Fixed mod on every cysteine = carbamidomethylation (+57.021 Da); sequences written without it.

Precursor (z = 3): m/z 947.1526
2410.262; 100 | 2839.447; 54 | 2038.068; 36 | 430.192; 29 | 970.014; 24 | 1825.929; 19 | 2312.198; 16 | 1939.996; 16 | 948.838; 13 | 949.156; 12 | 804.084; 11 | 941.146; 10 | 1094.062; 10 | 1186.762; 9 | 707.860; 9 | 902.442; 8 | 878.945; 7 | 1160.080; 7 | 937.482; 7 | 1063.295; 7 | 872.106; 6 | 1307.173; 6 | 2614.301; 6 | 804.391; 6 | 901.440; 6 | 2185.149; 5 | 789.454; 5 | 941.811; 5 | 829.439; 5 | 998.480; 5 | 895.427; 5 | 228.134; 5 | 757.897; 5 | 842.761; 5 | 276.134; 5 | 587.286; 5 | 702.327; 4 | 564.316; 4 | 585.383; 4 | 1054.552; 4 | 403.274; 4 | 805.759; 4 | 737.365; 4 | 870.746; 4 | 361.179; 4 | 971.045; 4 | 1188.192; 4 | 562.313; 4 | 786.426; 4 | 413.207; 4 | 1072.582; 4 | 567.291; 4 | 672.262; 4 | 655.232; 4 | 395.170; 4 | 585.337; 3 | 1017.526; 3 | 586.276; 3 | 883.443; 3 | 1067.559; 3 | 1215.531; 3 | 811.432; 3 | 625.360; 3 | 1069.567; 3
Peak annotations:
y8 1017.53
y16 1825.93
y17²⁺ +L 970.01
y18 +V 2038.07
y19 +F 2185.15
y21 +PQ 2410.26
b2 +LN 228.13
b4 +SD 430.19
b8 901.44
b8-H2O 883.44
b10-H2O 1067.56
parent-H2O³⁺ 941.15
parent 2839.45
QF internal 276.13
PQFVL internal 585.34
Best hit: LNSDPQFVLAQNVGTTHDLLDICLR (90%)
Chemical formula: C123H199N35O40S
Monoisotopic mass: 2838.4334 Da
Precursor mass error: +0.9 ppm
Cleavages seen: 7 of 24
Protein match: Bleomycin hydrolase (Blmh, Q8R016)
Position in protein: 18-42
Taxon: Mus musculus
Measured neutral mass: 2838.436 Da

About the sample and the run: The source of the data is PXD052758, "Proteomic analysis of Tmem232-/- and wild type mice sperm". The specimen is from Mus musculus. Experimental condition: material: sperm from caudal epididymis; time: 8 weeks old; multiplexed genotypes: Tmem232 knockout and wild type. Enzyme used for proteolysis: trypsin. These spectra were measured on timsTOF Pro. Multiply charged fragments may be listed at their singly charged m/z, since the data were charge-deconvoluted.